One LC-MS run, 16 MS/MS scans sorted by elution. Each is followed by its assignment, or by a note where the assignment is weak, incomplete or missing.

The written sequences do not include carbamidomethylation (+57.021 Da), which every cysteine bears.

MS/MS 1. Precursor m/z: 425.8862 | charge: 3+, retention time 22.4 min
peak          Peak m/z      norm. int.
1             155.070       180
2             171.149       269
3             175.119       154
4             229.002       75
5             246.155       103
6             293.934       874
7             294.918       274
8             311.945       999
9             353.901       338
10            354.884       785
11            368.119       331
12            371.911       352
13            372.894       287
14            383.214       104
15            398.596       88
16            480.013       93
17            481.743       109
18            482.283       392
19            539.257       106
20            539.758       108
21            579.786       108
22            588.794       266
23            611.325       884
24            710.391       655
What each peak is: {"y1": 175.119, "y2": 246.155, "y3": 383.214, "y4": 482.283, "y5": 611.325, "y6": 710.391, "y8^2": 481.743, "y9^2": 539.257, "y10^2": 588.794, "y10-H2O^2": 579.786, "a2": 171.149, "internal DDH": 368.119, "y9^2 M+1": 539.758}
Peptide call: VVDDHVEVHAR
Est. probability: 0.99
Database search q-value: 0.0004
Neutral mass: 1274.637 Da

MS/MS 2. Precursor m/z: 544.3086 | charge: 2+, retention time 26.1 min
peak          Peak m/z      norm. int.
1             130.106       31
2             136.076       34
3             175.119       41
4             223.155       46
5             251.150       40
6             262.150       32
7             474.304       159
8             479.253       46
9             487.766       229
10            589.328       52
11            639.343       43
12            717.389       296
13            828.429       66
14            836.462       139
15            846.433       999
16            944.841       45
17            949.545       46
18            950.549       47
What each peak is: {"y1": 175.119, "y2": 262.150, "y4": 474.304, "y5": 589.328, "y6": 717.389, "y7": 846.433, "y8^2": 487.766, "y7-H2O": 828.429, "y8-NH3^2": 479.253}
Peptide call: IKEQDLVSR
Est. probability: 0.99
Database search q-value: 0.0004
Neutral mass: 1086.603 Da

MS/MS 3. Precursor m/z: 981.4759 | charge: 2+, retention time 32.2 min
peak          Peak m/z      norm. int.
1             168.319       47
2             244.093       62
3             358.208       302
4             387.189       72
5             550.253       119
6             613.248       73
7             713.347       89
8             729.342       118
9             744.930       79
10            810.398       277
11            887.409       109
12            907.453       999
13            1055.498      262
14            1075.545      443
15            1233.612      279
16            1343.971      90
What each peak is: {"y3": 358.208, "y6": 713.347, "y7": 810.398, "y8": 907.453, "y10": 1075.545, "y12": 1233.612, "b3": 387.189, "b6": 729.342, "b8": 887.409, "b10": 1055.498, "b5-NH3": 613.248, "internal EN": 244.093, "internal PPPEE": 550.253}
Peptide call: KEENEVSAPAPPPEEPNK
Est. probability: 0.90
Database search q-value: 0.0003
Neutral mass: 1960.937 Da

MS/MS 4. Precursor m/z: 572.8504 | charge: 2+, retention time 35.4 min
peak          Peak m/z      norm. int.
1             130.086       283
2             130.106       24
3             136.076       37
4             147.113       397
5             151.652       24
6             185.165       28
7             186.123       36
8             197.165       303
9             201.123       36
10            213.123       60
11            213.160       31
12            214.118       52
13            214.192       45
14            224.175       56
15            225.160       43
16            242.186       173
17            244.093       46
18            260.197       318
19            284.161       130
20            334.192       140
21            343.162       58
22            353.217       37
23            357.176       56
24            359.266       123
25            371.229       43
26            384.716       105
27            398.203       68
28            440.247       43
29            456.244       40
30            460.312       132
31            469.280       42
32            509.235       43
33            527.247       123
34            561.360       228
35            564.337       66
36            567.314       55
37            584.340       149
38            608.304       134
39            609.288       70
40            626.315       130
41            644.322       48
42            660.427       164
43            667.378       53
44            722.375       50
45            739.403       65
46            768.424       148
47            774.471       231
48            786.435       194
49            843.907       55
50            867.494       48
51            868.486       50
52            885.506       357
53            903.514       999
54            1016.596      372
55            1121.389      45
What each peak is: {"y1": 147.113, "y2": 260.197, "y3": 359.266, "y4": 460.312, "y5": 561.360, "y6": 660.427, "y7": 774.471, "y8": 903.514, "y9": 1016.596, "b2": 242.186, "b3": 371.229, "b5": 584.340, "b7": 786.435, "b8": 885.506, "y1-NH3": 130.086, "b2-H2O": 224.175, "b2-NH3": 225.160, "b3-H2O": 353.217, "b5-NH3": 567.314, "b5-NH3^2": 284.161, "b6-H2O": 667.378, "b6-H2O^2": 334.192, "b7-H2O": 768.424, "b7-H2O^2": 384.716, "b8-H2O": 867.494, "a2": 214.192, "prec-NH3^2": 564.337, "internal VL-CO": 185.165, "internal NV-CO": 186.123, "internal VT": 201.123, "internal VL": 213.160, "internal NV": 214.118, "internal EN": 244.093, "internal ENV": 343.162, "internal IEN": 357.176, "internal IENV": 456.244}
Peptide call: KIENVTTVLK
Est. probability: 0.99
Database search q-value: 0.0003
Neutral mass: 1143.686 Da

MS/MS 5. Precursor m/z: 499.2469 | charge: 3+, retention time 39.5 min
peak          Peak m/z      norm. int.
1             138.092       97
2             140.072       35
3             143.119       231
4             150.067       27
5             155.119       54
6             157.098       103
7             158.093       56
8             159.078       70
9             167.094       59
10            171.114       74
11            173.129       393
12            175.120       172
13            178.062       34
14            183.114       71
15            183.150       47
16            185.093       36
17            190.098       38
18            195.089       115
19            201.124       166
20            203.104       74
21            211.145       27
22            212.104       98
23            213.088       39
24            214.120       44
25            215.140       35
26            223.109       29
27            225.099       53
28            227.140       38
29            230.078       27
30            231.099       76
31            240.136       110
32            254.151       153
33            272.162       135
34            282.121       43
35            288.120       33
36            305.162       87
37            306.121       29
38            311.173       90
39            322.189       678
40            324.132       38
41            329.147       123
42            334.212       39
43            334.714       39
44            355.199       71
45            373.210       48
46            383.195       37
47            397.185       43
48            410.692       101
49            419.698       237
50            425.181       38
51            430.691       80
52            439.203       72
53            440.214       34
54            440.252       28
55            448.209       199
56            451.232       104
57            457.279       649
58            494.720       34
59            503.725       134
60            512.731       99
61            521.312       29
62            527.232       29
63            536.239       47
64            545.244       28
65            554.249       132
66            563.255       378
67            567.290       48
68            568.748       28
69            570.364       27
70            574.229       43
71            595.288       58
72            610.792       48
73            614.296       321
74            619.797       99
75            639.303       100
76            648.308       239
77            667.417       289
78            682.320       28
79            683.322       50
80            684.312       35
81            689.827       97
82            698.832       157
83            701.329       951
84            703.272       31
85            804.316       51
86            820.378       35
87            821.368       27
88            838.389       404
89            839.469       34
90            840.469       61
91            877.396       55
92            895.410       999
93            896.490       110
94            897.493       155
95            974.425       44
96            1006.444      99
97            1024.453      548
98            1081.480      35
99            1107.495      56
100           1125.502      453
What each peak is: {"y1": 175.120, "y2": 322.189, "y3": 451.232, "y4": 614.296, "y5": 701.329, "y6": 838.389, "y6^2": 419.698, "y7": 895.410, "y7^2": 448.209, "y8": 1024.453, "y8^2": 512.731, "y9": 1125.502, "y9^2": 563.255, "y10^2": 619.797, "y11^2": 648.308, "y12^2": 698.832, "b2": 201.124, "y1-NH3": 158.093, "y2-NH3": 305.162, "y5-H2O": 683.322, "y6-H2O": 820.378, "y6-NH3": 821.368, "y6-H2O^2": 410.692, "y7-H2O": 877.396, "y7-H2O^2": 439.203, "y8-H2O": 1006.444, "y8-H2O^2": 503.725, "y9-H2O": 1107.495, "y9-H2O^2": 554.249, "y10-H2O^2": 610.792, "y11-H2O^2": 639.303, "y12-H2O^2": 689.827, "b2-H2O": 183.114, "b3-H2O": 240.136, "a2": 173.129, "internal GL-CO": 143.119, "internal TG": 159.078, "internal GH-CO": 167.094, "internal GL": 171.114, "internal GH": 195.089, "internal TE-CO": 203.104, "internal TE-H2O": 213.088, "internal LT": 215.140, "internal HS": 225.099, "internal TE": 231.099, "internal TGL-H2O": 254.151, "internal TGL": 272.162, "internal GHS": 282.121, "internal TEG": 288.120, "internal EGH-H2O": 306.121, "internal EGH": 324.132, "internal TGLT": 373.210, "internal TEGH": 425.181}
Peptide call: VTGLTEGHSYEFR
Est. probability: 0.90
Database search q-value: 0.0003
Neutral mass: 1494.719 Da
Looks chimeric with: VGGDPIPNVK, 2+, precursor 498.28. Ions: b2 157.098, b3 214.120, b4 329.147, y4 457.279, y5 570.364, y6 667.417, y8 839.469, y9 896.490

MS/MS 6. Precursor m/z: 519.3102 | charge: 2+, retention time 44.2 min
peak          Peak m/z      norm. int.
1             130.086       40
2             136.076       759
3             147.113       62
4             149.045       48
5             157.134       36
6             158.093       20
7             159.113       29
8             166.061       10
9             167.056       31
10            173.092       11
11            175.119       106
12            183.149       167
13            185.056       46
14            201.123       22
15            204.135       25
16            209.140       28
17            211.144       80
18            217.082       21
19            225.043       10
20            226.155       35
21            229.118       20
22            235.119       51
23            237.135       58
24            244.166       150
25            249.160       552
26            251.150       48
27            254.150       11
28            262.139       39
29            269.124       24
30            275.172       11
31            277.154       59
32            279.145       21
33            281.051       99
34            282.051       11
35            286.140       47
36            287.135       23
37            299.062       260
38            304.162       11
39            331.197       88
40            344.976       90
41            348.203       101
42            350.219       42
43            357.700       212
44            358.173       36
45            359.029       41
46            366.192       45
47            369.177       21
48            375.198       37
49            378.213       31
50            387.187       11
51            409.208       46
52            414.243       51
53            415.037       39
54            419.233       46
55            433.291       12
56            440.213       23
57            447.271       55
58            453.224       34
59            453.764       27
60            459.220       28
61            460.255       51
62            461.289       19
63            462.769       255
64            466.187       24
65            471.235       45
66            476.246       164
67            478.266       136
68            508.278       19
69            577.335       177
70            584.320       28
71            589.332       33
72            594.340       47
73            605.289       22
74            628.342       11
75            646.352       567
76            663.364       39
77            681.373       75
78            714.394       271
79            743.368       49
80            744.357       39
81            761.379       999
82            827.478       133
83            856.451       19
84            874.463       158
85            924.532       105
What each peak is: {"y1": 147.113, "y2": 244.166, "y3": 331.197, "y4": 478.266, "y5": 577.335, "y6": 714.394, "y6^2": 357.700, "y7": 827.478, "y7^2": 414.243, "y8": 924.532, "y8^2": 462.769, "b2": 211.144, "b4": 461.289, "y1-NH3": 130.086, "y2-H2O": 226.155, "y4-H2O": 460.255, "y8-H2O^2": 453.764, "a2": 183.149, "a4": 433.291, "internal PLH": 348.203, "internal LHV": 350.219, "internal PLHV": 447.271, "internal HVFS": 471.235, "internal PLHVF": 594.340, "internal PLHVFS": 681.373}
Peptide call: IPLHVFSPK
Est. probability: 0.99
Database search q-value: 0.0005
Neutral mass: 1036.606 Da
Looks chimeric with: YLDGLTAER, 2+, precursor 519.27. Ions: y1 175.119, b2 277.154, y2 304.162, y3 375.198, y4 476.246, y5 589.332, y6 646.352, y7 761.379, y8 874.463

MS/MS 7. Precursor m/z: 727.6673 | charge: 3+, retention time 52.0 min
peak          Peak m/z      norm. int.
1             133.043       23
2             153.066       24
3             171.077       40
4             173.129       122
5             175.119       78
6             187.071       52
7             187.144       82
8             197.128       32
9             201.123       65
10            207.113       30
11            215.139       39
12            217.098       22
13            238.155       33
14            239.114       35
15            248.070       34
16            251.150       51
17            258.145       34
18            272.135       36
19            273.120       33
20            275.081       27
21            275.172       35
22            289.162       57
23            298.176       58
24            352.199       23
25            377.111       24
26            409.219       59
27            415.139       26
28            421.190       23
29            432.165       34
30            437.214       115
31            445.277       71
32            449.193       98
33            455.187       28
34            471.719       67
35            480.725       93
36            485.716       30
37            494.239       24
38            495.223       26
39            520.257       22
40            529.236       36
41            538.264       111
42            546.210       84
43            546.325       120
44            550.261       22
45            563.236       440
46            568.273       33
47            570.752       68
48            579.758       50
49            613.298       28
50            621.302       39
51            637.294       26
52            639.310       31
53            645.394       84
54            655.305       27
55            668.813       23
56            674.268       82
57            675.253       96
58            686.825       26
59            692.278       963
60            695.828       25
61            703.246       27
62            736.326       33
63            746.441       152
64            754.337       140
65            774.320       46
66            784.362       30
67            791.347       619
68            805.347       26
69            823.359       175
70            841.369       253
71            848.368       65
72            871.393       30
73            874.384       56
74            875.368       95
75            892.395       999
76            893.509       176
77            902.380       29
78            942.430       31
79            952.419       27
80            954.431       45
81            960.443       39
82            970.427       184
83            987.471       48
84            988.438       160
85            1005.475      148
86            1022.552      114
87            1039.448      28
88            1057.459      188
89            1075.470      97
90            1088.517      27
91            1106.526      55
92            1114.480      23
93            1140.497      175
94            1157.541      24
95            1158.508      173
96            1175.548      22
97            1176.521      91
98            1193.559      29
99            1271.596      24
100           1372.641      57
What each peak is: {"y1": 175.119, "y2": 289.162, "y3": 449.193, "y4": 563.236, "y5": 692.278, "y6": 791.347, "y7": 892.395, "y8": 1005.475, "y9": 1106.526, "y10": 1193.559, "b2": 187.071, "b4": 437.214, "b5": 538.264, "b6": 639.310, "b7": 754.337, "b8": 841.369, "b8^2": 421.190, "b9": 988.438, "b10": 1075.470, "b11": 1176.521, "b13^2": 695.828, "y2-NH3": 272.135, "y3-NH3": 432.165, "y4-NH3": 546.210, "y5-H2O": 674.268, "y5-NH3": 675.253, "y6-NH3": 774.320, "y7-H2O": 874.384, "y7-NH3": 875.368, "y8-H2O": 987.471, "y8-H2O^2": 494.239, "y9-H2O": 1088.517, "y10-H2O": 1175.548, "b5-H2O": 520.257, "b6-H2O": 621.302, "b7-H2O": 736.326, "b8-H2O": 823.359, "b9-H2O": 970.427, "b9-H2O^2": 485.716, "b10-H2O": 1057.459, "b10-H2O^2": 529.236, "b11-H2O": 1158.508, "b11-H2O^2": 579.758, "b12-H2O": 1271.596, "b13-H2O": 1372.641, "b13-H2O^2": 686.825, "a4": 409.219, "a9": 960.443, "internal TV-CO": 173.129, "internal TL-CO": 187.144, "internal TL-H2O": 197.128, "internal TV": 201.123, "internal TL": 215.139, "internal HT": 239.114, "internal IH": 251.150, "internal NC": 275.081, "internal IHT": 352.199, "internal HTTD": 455.187, "imm(C(cam))": 133.043}
Peptide call: ADIHTTDSFSTLTVENCNR
Est. probability: 0.99
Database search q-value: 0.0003
Neutral mass: 2179.980 Da

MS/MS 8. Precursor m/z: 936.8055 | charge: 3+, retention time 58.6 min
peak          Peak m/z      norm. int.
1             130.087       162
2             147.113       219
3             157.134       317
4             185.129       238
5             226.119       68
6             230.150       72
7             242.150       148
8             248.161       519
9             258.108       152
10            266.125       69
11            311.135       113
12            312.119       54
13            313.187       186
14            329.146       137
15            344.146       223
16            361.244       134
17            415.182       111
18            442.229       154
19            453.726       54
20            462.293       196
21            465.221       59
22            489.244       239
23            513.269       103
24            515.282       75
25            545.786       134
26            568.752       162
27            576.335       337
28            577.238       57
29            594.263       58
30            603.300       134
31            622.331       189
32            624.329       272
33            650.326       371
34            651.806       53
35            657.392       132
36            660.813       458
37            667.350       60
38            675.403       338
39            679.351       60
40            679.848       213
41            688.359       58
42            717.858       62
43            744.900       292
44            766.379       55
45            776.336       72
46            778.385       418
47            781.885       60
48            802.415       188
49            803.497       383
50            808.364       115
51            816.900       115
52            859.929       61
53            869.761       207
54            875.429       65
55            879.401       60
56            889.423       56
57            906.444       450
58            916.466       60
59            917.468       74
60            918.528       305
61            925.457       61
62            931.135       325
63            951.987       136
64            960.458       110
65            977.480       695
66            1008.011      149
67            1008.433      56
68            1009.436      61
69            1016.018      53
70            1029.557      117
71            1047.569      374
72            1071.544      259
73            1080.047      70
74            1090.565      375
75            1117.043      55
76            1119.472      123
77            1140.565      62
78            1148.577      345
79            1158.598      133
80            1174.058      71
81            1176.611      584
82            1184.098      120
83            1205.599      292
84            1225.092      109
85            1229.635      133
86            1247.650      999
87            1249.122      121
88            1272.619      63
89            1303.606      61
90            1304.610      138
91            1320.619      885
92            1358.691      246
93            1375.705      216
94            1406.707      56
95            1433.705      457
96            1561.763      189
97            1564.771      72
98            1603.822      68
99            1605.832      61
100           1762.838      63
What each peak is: {"y1": 147.113, "y2": 248.161, "y3": 361.244, "y4": 462.293, "y5": 576.335, "y6": 675.403, "y7": 803.497, "y8": 918.528, "y9": 1047.569, "y10": 1176.611, "y11": 1247.650, "y11^2": 624.329, "y12": 1375.705, "y12^2": 688.359, "y13^2": 744.900, "y14": 1603.822, "y14^2": 802.415, "y15^2": 859.929, "y16^2": 916.466, "y17^2": 951.987, "y18^2": 1016.018, "y19^2": 1080.047, "y20^2": 1148.577, "y21^2": 1184.098, "y23^3": 875.429, "b2": 185.129, "b3": 313.187, "b4": 442.229, "b5": 513.269, "b6": 650.326, "b7": 778.385, "b8": 906.444, "b8^2": 453.726, "b9": 977.480, "b9^2": 489.244, "b10": 1090.565, "b10^2": 545.786, "b11": 1205.599, "b11^2": 603.300, "b12": 1320.619, "b12^2": 660.813, "b13": 1433.705, "b14": 1561.763, "b15^2": 816.900, "b20^2": 1117.043, "b21^2": 1174.058, "y1-NH3": 130.087, "y2-H2O": 230.150, "y6-H2O": 657.392, "y9-H2O": 1029.557, "y9-H2O^2": 515.282, "y10-H2O": 1158.598, "y11-H2O": 1229.635, "y12-NH3": 1358.691, "y12-H2O^2": 679.351, "y12-NH3^2": 679.848, "b8-NH3": 889.423, "b9-NH3": 960.458, "b12-H2O^2": 651.806, "b23-NH3^2": 1272.619, "a2": 157.134, "a6": 622.331, "prec-NH3^3": 931.135, "internal LQ": 242.150, "internal QE": 258.108, "internal HQ": 266.125, "internal QEA-H2O": 311.135, "internal QEA": 329.146, "internal LDD": 344.146, "internal ALDD": 415.182, "internal AHQQ": 465.221}
Peptide call: ALQEAHQQALDDLQAEEDKVNTLTK
Est. probability: 0.99
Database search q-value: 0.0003
Neutral mass: 2807.395 Da

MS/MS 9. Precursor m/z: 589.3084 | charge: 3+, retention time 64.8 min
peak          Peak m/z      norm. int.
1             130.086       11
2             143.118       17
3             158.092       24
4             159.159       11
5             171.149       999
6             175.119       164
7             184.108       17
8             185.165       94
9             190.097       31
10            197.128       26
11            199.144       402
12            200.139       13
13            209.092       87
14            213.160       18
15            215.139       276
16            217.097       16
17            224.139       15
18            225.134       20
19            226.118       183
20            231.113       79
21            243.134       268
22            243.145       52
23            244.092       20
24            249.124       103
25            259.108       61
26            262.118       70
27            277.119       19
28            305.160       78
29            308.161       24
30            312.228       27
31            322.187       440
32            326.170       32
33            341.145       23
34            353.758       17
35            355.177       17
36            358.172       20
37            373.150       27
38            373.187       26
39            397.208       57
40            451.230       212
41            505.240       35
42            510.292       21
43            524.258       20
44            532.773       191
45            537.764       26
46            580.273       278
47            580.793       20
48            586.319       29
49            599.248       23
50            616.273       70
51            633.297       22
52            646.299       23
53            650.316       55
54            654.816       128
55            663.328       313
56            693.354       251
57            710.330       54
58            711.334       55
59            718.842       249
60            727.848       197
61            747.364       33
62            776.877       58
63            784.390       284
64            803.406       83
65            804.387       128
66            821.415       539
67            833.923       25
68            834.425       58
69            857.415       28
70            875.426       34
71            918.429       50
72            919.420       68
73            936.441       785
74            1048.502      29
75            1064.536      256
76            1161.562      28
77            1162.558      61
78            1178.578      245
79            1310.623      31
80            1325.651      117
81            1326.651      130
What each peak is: {"y1": 175.119, "y2": 322.187, "y3": 451.230, "y3^2": 226.118, "y4": 580.273, "y5": 693.354, "y6": 821.415, "y7": 936.441, "y8": 1064.536, "y8^2": 532.773, "y9": 1178.578, "y10": 1325.651, "y10^2": 663.328, "y11^2": 727.848, "y12^2": 784.390, "y13^2": 833.923, "b2": 199.144, "b3": 312.228, "y1-NH3": 158.092, "y2-NH3": 305.160, "y6-H2O": 803.406, "y6-NH3": 804.387, "y7-H2O": 918.429, "y7-NH3": 919.420, "y8-NH3^2": 524.258, "y9-NH3": 1161.562, "y9-H2O^2": 580.793, "y10-NH3^2": 654.816, "y11-H2O^2": 718.842, "a2": 171.149, "internal VI-CO": 185.165, "internal VI": 213.160, "internal IE-CO": 215.139, "internal IE": 243.134, "internal NK": 243.145, "internal DQ": 244.092, "internal EF-CO": 249.124, "internal EF-H2O": 259.108, "internal FN": 262.118, "internal EF": 277.119, "internal NKD": 358.172, "internal FNKD": 505.240, "y10 M+1": 1326.651}
Peptide call: VVIEFNKDQLEEFR
Est. probability: 0.99
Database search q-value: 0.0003
Neutral mass: 1764.903 Da

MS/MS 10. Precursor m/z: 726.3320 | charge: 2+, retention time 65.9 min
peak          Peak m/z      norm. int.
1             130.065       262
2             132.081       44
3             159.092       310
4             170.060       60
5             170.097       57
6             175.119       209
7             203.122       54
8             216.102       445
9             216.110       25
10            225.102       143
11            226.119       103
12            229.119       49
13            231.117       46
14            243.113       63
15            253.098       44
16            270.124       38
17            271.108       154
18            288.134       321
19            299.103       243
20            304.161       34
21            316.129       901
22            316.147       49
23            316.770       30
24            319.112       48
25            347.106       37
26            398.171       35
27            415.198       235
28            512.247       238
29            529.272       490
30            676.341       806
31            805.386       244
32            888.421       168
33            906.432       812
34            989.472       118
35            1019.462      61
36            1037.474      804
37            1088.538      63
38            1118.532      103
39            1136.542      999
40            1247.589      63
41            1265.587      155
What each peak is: {"y1": 175.119, "y2": 304.161, "y4": 529.272, "y5": 676.341, "y6": 805.386, "y7": 906.432, "y8": 1037.474, "y9": 1136.542, "y10": 1265.587, "b2": 316.129, "b3": 415.198, "y4-NH3": 512.247, "y7-H2O": 888.421, "y8-H2O": 1019.462, "y9-H2O": 1118.532, "a2": 288.134, "internal VM-CO": 203.122, "internal PQ": 226.119, "internal EV": 229.119, "internal VM": 231.117, "imm(W)": 159.092}
Peptide call: WEVMTEFPQER
Est. probability: 0.99
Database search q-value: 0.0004
Neutral mass: 1450.649 Da

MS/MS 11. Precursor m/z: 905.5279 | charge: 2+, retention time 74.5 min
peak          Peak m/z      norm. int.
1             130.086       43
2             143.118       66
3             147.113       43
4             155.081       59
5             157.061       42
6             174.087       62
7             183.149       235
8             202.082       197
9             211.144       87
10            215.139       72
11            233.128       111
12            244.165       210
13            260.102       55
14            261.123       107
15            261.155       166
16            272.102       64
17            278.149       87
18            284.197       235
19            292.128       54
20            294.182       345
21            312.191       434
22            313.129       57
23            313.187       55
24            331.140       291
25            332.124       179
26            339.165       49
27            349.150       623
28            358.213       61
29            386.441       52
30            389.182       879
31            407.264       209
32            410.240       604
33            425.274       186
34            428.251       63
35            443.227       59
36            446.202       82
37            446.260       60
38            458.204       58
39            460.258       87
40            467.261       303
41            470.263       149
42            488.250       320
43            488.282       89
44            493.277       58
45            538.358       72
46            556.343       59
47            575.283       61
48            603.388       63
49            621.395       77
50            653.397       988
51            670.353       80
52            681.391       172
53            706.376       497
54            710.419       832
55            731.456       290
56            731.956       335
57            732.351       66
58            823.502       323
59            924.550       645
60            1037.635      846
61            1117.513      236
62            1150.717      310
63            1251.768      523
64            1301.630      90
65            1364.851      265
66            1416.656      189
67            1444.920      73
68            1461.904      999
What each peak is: {"y1": 147.113, "y2": 244.165, "y5": 556.343, "y6": 653.397, "y7": 710.419, "y8": 823.502, "y9": 924.550, "y10": 1037.635, "y11": 1150.717, "y12": 1251.768, "y13": 1364.851, "y14": 1461.904, "y14^2": 731.456, "b2": 202.082, "b3": 349.150, "b4": 446.202, "y1-NH3": 130.086, "b3-H2O": 331.140, "b3-NH3": 332.124, "a2": 174.087, "internal GP": 155.081, "internal PI-CO": 183.149, "internal PI": 211.144, "internal IT": 215.139, "internal PIT-H2O": 294.182, "internal PIT": 312.191, "internal PSK": 313.187, "internal GPPS": 339.165, "internal FPI": 358.213, "internal PPSK": 410.240, "internal PITI": 425.274, "internal PITII": 538.358, "y14^2 M+1": 731.956}
Peptide call: NSFPITIITLGPPSKPK
Est. probability: 0.99
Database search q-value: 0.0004
Neutral mass: 1809.041 Da

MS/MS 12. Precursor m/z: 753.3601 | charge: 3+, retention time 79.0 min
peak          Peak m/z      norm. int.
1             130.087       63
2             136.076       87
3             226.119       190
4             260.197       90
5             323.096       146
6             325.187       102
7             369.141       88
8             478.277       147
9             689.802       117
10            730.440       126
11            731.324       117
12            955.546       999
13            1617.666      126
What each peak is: {"y2": 260.197, "y6": 730.440, "y8": 955.546, "y8^2": 478.277, "y1-NH3": 130.087, "b3-H2O": 369.141, "internal PQ": 226.119, "internal PQV": 325.187}
Peptide call: EQEGTESDEGQLPQVLEELK
Est. probability: 0.60
Runners-up: something else [0.40]
Neutral mass: 2257.058 Da

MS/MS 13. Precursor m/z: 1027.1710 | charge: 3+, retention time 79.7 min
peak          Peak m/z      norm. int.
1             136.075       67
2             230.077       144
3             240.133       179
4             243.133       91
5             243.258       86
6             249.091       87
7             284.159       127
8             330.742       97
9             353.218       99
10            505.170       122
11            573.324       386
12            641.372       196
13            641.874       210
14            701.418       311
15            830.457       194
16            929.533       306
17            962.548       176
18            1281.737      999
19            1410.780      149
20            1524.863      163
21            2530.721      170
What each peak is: {"y5": 573.324, "y6": 701.418, "y7": 830.457, "y8": 929.533, "y12": 1281.737, "y12^2": 641.372, "y13": 1410.780, "y18^2": 962.548, "b2": 230.077, "b5": 505.170, "internal PAA": 240.133, "internal LE": 243.133, "internal PAAI": 353.218, "imm(Y)": 136.075, "y12^2 M+1": 641.874}
Peptide call: NDAGM[Oxidation]QECYATLSVLEPAAIVEKPESIK
Est. probability: 0.90
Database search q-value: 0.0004
Neutral mass: 3078.491 Da

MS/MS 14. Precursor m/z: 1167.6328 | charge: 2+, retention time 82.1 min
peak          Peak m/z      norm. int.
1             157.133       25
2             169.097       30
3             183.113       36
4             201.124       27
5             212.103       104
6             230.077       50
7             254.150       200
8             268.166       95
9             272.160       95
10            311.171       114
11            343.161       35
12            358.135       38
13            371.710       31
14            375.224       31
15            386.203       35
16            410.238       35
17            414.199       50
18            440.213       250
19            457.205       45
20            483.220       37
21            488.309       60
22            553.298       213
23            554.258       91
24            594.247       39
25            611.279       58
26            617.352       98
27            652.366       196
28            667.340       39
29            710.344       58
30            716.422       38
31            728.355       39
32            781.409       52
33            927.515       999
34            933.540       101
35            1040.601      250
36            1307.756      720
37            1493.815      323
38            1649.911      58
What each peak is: {"y3": 375.224, "y4": 488.309, "y5": 617.352, "y6": 716.422, "y8": 927.515, "y9": 1040.601, "y12": 1307.756, "y14": 1493.815, "y16": 1649.911, "b2": 201.124, "b3": 272.160, "b2-H2O": 183.113, "b3-H2O": 254.150, "b7-H2O": 667.340, "internal PA": 169.097, "internal PN": 212.103, "internal ND": 230.077, "internal PAV": 268.166, "internal PNV": 311.171, "internal IND": 343.161, "internal NDAG": 358.135, "internal SAIN": 386.203, "internal AIND": 414.199, "internal PNVE": 440.213, "internal PNVEI": 553.298, "internal PNVEIV": 652.366}
Peptide call: ISAINDAGVGEPAVIPNVEIVEK
Est. probability: 0.99
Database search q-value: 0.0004
Neutral mass: 2333.251 Da

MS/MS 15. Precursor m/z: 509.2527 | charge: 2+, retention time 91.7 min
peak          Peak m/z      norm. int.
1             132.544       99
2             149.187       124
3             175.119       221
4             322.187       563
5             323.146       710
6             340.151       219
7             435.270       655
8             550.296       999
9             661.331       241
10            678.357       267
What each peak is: {"y1": 175.119, "y2": 322.187, "y3": 435.270, "y4": 550.296, "y5": 678.357, "b3": 340.151, "y5-NH3": 661.331}
Peptide call: [Gln->pyro-Glu]-QDLQDLFR
Est. probability: 0.99
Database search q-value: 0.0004
Neutral mass: 1016.491 Da

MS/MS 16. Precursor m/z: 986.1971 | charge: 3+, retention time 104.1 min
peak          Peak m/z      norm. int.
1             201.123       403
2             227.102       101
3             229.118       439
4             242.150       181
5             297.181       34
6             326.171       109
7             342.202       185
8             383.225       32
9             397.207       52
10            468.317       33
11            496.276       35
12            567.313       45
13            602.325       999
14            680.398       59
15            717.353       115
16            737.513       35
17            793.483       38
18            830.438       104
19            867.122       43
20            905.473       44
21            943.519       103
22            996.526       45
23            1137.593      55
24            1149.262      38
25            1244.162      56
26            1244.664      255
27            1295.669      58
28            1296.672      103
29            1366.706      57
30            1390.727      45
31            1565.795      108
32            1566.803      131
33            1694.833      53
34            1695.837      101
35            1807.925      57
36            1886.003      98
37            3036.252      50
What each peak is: {"y6": 602.325, "y7": 717.353, "y8": 830.438, "y9": 943.519, "y11": 1137.593, "y13": 1295.669, "y14": 1366.706, "y16": 1565.795, "y17": 1694.833, "y18": 1807.925, "y20^2": 996.526, "y25^2": 1244.162, "b2": 229.118, "b3": 342.202, "b5": 567.313, "a2": 201.123, "internal PE": 227.102, "internal LQ": 242.150, "internal PEV": 326.171, "internal PEVA": 397.207, "internal PEVAV": 496.276, "y16 M+1": 1566.803, "y17 M+1": 1695.837}
Peptide call: DLLQPEVAVALLEAQAGTGHIIDPATSAR
Est. probability: 0.99
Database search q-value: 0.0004
Neutral mass: 2955.569 Da

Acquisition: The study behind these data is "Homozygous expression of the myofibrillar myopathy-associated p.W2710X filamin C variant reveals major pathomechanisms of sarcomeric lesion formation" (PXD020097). Taxon: Mus musculus. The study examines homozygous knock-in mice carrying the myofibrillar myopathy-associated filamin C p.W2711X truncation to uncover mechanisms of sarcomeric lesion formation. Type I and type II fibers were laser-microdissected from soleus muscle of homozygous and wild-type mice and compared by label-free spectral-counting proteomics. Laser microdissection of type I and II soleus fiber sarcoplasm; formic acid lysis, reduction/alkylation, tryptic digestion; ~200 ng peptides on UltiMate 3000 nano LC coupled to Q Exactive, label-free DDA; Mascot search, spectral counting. Recorded for this sample: material: soleus muscle fiber sarcoplasm, laser-microdissected; extract: tryptic digest. Digest: trypsin. Recorded on Q Exactive.